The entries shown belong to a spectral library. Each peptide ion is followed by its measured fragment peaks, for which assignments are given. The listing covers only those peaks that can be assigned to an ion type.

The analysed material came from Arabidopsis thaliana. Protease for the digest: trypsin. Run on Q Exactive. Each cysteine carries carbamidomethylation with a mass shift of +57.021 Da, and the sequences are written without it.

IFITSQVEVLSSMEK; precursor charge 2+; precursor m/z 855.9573
581.262 226 = y5
694.344 128 = y6
793.426 166 = y7
922.461 262 = y8
1021.532 346 = y9
1236.633 473 = y11
1337.669 999 = y12
1450.745 369 = y13
Posterior probability: 0.99